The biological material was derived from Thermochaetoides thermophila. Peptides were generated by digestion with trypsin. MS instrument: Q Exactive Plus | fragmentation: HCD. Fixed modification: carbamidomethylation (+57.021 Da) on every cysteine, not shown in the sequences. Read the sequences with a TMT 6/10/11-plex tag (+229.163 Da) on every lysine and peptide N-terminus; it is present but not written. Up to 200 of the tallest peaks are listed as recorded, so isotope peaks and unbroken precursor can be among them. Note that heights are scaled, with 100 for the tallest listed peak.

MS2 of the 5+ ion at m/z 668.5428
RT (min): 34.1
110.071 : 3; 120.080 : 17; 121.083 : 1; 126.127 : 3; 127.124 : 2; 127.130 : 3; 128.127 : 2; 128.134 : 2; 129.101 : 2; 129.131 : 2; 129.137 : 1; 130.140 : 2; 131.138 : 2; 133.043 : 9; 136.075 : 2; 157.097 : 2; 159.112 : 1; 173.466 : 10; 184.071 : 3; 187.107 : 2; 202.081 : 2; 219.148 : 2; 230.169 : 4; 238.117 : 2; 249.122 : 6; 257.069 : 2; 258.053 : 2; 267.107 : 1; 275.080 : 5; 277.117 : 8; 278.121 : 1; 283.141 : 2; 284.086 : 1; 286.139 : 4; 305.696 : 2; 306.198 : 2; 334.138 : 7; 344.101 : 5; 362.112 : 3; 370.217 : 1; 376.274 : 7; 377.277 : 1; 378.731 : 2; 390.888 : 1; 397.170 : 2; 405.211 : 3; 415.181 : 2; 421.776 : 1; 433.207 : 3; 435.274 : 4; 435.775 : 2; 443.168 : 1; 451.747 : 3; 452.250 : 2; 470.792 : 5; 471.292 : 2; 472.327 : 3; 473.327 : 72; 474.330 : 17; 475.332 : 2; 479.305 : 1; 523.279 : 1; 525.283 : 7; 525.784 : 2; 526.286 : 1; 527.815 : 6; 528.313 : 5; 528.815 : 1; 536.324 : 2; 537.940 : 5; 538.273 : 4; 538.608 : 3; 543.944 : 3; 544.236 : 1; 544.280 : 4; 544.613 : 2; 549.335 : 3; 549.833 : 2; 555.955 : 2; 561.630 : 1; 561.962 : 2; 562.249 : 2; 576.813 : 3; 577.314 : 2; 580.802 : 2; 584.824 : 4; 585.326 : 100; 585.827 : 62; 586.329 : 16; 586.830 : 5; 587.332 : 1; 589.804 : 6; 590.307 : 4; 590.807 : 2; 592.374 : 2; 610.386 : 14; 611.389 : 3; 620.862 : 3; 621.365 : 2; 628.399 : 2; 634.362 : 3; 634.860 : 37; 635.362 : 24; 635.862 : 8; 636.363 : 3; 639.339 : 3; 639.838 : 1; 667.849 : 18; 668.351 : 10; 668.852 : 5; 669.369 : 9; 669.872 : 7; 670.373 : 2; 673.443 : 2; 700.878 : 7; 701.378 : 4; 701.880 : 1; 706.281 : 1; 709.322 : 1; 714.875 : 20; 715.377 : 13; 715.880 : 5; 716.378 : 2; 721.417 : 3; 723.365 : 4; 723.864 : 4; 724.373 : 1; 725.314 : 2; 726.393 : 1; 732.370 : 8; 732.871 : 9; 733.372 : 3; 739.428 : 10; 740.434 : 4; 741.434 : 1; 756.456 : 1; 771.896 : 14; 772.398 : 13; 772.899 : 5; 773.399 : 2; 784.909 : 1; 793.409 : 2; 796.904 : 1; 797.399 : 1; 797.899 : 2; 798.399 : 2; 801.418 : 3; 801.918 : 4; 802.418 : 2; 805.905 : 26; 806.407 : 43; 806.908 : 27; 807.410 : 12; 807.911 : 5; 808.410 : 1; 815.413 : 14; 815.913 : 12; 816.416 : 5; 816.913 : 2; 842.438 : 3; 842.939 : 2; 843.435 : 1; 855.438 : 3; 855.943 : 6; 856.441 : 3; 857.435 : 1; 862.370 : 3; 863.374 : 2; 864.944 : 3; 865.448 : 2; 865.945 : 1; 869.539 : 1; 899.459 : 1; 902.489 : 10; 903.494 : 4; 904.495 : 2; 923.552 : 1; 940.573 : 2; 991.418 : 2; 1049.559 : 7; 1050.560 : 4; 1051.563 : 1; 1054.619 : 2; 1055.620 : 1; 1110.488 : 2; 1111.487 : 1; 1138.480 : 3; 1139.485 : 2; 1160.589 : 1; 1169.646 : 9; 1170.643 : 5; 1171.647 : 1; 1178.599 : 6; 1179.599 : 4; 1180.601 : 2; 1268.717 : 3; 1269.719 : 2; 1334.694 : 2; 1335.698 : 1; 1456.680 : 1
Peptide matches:
1. RLEQIANDVCNSVFEGVEFYEHPK | 99%
Modifications: only the fixed ones
Molecular formula: C143[13C]8H230N36[15N]2O45S
Monoisotopic mass: 3337.6807 Da
Share of listed intensity explained: 83%
From protein: Putative dynein light chain protein (CTHT_0045940, G0S9H8)
Precursor neutral mass: 3337.678 Da
What each peak is: 376.274 -> y1+, 473.327 -> y2+, 610.386 -> y3+, 305.696 -> y3++, 739.428 -> y4+, 370.217 -> y4++, 902.489 -> y5+, 451.747 -> y5++, 1049.559 -> y6+, 525.283 -> y6++, 1178.599 -> y7+, 589.804 -> y7++, 639.339 -> y8++, 1334.694 -> y9+, 732.370 -> y10++, 805.905 -> y11++, 855.438 -> y12++, 628.399 -> b3+, 756.456 -> b4+, 378.731 -> b4++, 869.539 -> b5+, 435.274 -> b5++, 940.573 -> b6+, 470.792 -> b6++, 1054.619 -> b7+, 527.815 -> b7++, 1169.646 -> b8+, 585.326 -> b8++, 1268.717 -> b9+, 634.860 -> b9++, 714.875 -> b10++, 771.896 -> b11++, 815.413 -> b12++, 864.944 -> b13++, 592.374 -> y3-H2O+, 721.417 -> y4-H2O+, 1160.589 -> y7-H2O+, 580.802 -> y7-H2O++, 723.365 -> y10-H2O++, 723.864 -> y10-NH3++, 796.904 -> y11-H2O++, 923.552 -> b6-NH3+, 576.813 -> b8-NH3++, 806.407 -> b12-H2O++, 855.943 -> b13-H2O++, 129.101 -> GV-CO internal, 157.097 -> GV internal, 159.112 -> SV-CO internal, 184.071 -> NS-H2O internal, 187.107 -> SV internal, 202.081 -> NS internal, 249.122 -> FE-CO internal, 267.107 -> EH internal, 275.080 -> CN internal, 277.117 -> FE internal, 286.139 -> EGV internal, 334.138 -> FEG internal, 344.101 -> CNS-H2O internal, 362.112 -> CNS internal, 415.181 -> EGVE internal, 433.207 -> VFEG internal, 110.071 -> imm(H), 120.080 -> imm(F), 133.043 -> imm(C(cam)), 136.075 -> imm(Y), 230.169 -> intact tag, 126.127 -> reporter ion, 127.124 -> reporter ion, 127.130 -> reporter ion, 128.127 -> reporter ion, 128.134 -> reporter ion, 129.131 -> reporter ion, 129.137 -> reporter ion, 130.140 -> reporter ion, 131.138 -> reporter ion, 121.083 -> imm(F) 13C, 278.121 -> FE internal 13C, 306.198 -> y3++ 13C, 377.277 -> y1+ 13C, 435.775 -> b5++ 13C, 452.250 -> y5++ 13C, 471.292 -> b6++ 13C, 474.330 -> y2+ 13C, 475.332 -> y2+ 13C2, 525.784 -> y6++ 13C, 526.286 -> y6++ 13C2, 528.313 -> b7++ 13C, 528.815 -> b7++ 13C2, 577.314 -> b8-NH3++ 13C, 585.827 -> b8++ 13C, 586.329 -> b8++ 13C2, 586.830 -> b8++ 13C3, 590.307 -> y7++ 13C, 590.807 -> y7++ 13C2, 611.389 -> y3+ 13C, 635.362 -> b9++ 13C, 635.862 -> b9++ 13C2, 636.363 -> b9++ 13C3, 639.838 -> y8++ 13C, 715.377 -> b10++ 13C, 715.880 -> b10++ 13C2, 716.378 -> b10++ 13C3, 732.871 -> y10++ 13C, 733.372 -> y10++ 13C2, 740.434 -> y4+ 13C, 741.434 -> y4+ 13C2, 772.398 -> b11++ 13C, 772.899 -> b11++ 13C2, 773.399 -> b11++ 13C3, 797.399 -> y11-H2O++ 13C, 797.899 -> y11-H2O++ 13C2, 798.399 -> y11-H2O++ 13C3, 806.908 -> b12-H2O++ 13C, 807.410 -> b12-H2O++ 13C2, 807.911 -> b12-H2O++ 13C3, 815.913 -> b12++ 13C, 816.416 -> b12++ 13C2, 816.913 -> b12++ 13C3, 856.441 -> b13-H2O++ 13C, 865.448 -> b13++ 13C, 865.945 -> b13++ 13C2, 903.494 -> y5+ 13C, 904.495 -> y5+ 13C2, 1050.560 -> y6+ 13C, 1051.563 -> y6+ 13C2, 1055.620 -> b7+ 13C, 1170.643 -> b8+ 13C, 1171.647 -> b8+ 13C2, 1179.599 -> y7+ 13C, 1180.601 -> y7+ 13C2, 1269.719 -> b9+ 13C, 1335.698 -> y9+ 13C